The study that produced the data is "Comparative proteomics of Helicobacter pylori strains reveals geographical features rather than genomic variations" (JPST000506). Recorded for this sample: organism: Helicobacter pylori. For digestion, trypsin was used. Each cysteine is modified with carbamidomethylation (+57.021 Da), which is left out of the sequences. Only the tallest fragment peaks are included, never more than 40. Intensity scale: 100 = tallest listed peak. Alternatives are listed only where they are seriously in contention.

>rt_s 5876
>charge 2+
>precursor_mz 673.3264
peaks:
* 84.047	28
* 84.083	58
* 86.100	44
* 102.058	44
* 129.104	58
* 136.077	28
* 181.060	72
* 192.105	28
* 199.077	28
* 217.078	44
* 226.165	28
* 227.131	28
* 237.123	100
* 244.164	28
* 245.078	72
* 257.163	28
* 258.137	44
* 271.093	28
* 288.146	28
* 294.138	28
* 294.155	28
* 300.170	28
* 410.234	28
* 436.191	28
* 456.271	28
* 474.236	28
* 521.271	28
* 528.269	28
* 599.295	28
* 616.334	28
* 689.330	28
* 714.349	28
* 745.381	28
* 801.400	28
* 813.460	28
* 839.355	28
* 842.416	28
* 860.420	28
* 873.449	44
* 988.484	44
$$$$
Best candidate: DELDALREEQK, probability 0.90
Monoisotopic mass: 1344.6521 Da
Precursor error: -10.3 ppm
Backbone bonds with an ion: 4 of 10
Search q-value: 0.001
Order not fixed by the main ion series: D1-E2, A5-L6, R7-K11
Fragment matches:
  245.08 b2
  84.08 imm K-NH3
  129.10 y1-H2O
  217.08 a2
  258.14 y2-NH3
  873.45 y7
  988.48 y8
  84.05 imm E-H2O
  257.16 y2-H2O
  689.33 y5